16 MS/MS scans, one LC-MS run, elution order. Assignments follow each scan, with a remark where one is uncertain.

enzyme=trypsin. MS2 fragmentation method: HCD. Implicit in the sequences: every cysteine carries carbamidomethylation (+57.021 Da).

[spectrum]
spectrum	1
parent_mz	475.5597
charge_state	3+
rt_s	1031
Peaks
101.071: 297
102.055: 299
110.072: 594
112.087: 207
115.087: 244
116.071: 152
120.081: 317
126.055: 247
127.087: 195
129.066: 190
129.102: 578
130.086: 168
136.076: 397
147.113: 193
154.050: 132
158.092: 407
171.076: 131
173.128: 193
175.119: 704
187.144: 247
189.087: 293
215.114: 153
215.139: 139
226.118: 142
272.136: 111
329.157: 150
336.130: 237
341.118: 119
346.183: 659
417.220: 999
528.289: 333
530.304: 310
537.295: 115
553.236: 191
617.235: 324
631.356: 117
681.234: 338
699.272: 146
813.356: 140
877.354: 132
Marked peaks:
y1: 175.119
y4: 346.183
y5: 417.220
y6: 530.304
y7: 631.356
b5: 681.234
b5^2+: 341.118
y1-NH3: 158.092
y2-NH3: 215.114
y3-NH3: 272.136
y4-NH3: 329.157
b5-CH4SO: 617.235
b7-H2O: 877.354
R-NH3 immonium: 112.087
Best candidate: M(+15.99)RM(+15.99)DDLTIAGGGR - 95%
Residues whose order the peaks leave open: M1-D5

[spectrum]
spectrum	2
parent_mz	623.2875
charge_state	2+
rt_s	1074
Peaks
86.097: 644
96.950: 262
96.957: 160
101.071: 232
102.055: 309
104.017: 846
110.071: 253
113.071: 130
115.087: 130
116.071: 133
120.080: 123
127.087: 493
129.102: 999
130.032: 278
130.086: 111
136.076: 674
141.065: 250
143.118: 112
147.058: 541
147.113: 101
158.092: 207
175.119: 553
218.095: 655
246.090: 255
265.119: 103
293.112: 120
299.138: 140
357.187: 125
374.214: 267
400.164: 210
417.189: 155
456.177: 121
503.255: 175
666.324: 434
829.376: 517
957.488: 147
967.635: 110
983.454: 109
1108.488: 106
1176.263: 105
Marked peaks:
y1: 175.119
y4: 374.214
y5: 503.255
y6: 666.324
y7: 829.376
y8: 957.488
b3: 417.189
y1-NH3: 158.092
y4-NH3: 357.187
b3-NH3: 400.164
internal YYE: 456.177
Q immonium: 101.071
E immonium: 102.055
Y immonium: 136.076
Best candidate: CQKYYEAGAR - 98%
Residues whose order the peaks leave open: C1-Q2, A7-A9

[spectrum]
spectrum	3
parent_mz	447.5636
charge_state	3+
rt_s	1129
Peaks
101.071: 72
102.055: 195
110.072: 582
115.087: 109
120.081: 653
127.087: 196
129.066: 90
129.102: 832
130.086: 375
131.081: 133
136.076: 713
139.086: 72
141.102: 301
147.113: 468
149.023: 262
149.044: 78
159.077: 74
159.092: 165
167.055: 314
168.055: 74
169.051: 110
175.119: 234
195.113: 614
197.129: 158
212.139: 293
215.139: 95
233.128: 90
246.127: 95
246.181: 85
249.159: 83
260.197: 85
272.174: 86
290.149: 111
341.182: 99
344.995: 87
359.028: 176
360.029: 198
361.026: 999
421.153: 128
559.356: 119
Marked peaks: none made
Best candidate: unidentified

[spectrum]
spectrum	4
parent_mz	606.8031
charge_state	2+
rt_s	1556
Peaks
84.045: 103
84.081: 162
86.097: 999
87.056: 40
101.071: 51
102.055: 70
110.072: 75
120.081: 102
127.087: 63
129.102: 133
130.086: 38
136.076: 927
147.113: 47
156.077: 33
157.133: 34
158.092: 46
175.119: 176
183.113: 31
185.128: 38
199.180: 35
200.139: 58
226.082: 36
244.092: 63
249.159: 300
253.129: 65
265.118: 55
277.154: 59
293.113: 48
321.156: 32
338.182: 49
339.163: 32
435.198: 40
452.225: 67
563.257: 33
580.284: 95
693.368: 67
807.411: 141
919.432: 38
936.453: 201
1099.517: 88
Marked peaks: none made
Best candidate: no confident match

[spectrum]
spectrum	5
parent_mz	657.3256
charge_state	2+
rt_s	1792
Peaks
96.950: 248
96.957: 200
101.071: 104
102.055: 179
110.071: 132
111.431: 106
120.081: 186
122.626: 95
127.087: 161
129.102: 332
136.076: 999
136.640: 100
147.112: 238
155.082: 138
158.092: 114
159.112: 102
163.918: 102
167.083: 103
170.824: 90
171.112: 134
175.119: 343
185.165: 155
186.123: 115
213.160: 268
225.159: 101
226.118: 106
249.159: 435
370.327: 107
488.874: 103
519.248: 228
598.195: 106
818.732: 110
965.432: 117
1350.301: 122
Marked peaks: none made
Best candidate: unassigned

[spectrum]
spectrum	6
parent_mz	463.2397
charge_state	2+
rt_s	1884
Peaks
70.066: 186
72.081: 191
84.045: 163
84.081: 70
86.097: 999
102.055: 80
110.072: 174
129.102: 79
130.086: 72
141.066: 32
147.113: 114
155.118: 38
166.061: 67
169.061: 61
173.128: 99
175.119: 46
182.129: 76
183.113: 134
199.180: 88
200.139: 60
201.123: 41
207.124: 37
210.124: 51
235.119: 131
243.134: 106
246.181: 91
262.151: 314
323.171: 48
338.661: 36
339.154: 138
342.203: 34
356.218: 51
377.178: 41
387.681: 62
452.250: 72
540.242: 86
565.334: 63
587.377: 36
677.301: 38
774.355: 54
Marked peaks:
y1: 175.119
y2: 262.151
y3: 377.178
y4: 540.242
E-H2O immonium: 84.045
K-NH3 immonium: 84.081
E immonium: 102.055
Best candidate: KEKYDSR - 80% / none of these - 20%

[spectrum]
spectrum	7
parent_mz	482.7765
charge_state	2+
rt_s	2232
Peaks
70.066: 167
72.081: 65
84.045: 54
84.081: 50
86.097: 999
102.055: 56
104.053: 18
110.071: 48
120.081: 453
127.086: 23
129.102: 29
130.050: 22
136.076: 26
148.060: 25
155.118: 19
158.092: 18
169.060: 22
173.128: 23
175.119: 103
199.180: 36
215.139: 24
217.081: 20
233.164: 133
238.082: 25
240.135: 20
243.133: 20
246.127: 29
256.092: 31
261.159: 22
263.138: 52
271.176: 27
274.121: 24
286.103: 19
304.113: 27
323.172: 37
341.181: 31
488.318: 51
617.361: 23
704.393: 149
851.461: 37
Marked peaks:
y1: 175.119
y4: 488.318
y5: 617.361
y6: 704.393
y7: 851.461
b2: 261.159
y1-NH3: 158.092
y2-NH3: 271.176
a2: 233.164
internal SE: 217.081
internal SES-H2O: 286.103
internal SES: 304.113
E-H2O immonium: 84.045
L/I immonium: 86.097
E immonium: 102.055
F immonium: 120.081
Best candidate: LFSESILR - 90%
Residues whose order the peaks leave open: S5-L7

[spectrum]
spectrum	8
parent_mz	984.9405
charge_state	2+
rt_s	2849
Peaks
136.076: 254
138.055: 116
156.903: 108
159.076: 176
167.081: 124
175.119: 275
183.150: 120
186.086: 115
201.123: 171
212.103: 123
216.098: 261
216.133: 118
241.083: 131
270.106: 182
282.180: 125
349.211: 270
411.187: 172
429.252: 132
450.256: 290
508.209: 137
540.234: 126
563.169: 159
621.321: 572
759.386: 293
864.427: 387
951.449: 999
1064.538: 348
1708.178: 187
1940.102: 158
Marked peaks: none made
Best candidate: unidentified

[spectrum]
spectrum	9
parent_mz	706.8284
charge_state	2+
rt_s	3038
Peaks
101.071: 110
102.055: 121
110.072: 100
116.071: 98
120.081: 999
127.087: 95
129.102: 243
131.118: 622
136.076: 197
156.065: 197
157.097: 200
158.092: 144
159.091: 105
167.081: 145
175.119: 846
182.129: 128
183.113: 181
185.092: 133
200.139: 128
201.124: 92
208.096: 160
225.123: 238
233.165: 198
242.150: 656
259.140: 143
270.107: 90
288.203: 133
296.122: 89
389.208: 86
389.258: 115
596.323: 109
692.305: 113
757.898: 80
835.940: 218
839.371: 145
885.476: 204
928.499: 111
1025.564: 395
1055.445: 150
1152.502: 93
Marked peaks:
y1: 175.119
y6: 692.305
y7: 839.371
y9: 1055.445
y10: 1152.502
y1-NH3: 158.092
a2: 233.165
E immonium: 102.055
F immonium: 120.081
Best candidate: FLPSEFGMDVDR - 95%
Residues whose order the peaks leave open: F1-L2, S4-E5, G7-D11

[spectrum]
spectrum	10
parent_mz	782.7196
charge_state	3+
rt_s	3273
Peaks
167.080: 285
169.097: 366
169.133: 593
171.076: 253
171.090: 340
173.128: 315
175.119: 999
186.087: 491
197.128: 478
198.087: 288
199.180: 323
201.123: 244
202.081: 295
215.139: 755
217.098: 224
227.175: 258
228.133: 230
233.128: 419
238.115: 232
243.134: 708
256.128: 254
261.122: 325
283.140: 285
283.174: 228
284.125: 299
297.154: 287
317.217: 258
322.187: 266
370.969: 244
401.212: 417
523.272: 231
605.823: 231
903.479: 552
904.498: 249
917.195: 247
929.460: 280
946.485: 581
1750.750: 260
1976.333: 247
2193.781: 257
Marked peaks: none made
Best candidate: unassigned

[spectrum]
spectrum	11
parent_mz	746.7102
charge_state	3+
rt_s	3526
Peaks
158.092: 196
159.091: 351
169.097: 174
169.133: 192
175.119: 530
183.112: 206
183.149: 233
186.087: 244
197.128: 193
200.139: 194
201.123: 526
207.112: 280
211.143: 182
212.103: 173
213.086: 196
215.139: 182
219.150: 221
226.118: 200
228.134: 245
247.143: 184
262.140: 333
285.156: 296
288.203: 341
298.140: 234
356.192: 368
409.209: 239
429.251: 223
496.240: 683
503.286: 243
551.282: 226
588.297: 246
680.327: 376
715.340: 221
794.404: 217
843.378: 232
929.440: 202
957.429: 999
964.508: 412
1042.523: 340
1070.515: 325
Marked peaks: none made
Best candidate: unidentified

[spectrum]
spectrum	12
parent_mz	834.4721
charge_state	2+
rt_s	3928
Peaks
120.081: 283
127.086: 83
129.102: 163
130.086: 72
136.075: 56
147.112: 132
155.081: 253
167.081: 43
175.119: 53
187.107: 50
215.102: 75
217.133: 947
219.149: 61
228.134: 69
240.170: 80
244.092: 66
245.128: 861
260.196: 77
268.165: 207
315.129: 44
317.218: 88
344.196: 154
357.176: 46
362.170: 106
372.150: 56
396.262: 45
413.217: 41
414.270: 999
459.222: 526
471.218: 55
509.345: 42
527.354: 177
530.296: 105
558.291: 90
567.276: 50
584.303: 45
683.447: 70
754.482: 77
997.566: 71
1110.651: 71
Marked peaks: none made
Best candidate: no peptide assigned

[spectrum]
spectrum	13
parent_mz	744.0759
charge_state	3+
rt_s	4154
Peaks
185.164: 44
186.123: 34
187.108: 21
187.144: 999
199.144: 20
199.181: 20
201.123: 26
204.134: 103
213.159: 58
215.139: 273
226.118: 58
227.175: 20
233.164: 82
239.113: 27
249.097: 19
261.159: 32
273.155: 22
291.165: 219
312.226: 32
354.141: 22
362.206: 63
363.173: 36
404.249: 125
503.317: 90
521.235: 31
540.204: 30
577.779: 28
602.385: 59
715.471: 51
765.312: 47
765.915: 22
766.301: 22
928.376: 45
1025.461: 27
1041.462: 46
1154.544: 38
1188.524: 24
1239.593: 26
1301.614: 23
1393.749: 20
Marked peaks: none made
Best candidate: unassigned

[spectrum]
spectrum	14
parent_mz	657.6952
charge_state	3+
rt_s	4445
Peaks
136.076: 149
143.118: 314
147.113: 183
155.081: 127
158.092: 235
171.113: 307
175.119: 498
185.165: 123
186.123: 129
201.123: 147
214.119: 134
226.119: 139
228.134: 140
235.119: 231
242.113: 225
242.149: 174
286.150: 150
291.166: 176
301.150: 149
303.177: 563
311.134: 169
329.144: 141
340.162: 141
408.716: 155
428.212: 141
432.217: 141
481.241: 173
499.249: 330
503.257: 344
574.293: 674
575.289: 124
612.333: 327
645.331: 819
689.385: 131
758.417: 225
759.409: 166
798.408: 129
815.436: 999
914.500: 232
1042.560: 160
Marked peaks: none made
Best candidate: unknown

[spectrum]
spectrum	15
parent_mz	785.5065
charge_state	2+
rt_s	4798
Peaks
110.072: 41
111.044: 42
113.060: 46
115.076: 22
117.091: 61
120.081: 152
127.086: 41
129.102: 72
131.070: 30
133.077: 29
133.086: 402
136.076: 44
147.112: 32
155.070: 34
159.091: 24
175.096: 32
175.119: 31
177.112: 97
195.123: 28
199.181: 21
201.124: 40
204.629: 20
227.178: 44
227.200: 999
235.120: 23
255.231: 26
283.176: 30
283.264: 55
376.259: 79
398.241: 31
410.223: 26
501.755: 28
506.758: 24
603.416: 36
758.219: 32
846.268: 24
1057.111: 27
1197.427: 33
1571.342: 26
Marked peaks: none made
Best candidate: not identified

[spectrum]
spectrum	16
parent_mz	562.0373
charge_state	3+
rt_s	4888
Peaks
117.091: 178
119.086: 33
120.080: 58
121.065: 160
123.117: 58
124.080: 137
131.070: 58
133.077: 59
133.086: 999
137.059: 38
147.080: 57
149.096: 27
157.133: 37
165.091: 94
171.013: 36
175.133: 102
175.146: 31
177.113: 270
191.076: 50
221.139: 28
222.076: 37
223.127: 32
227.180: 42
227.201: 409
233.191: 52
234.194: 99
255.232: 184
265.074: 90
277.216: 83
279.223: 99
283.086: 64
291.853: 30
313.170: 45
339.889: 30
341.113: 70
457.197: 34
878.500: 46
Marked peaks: none made
Best candidate: no peptide assigned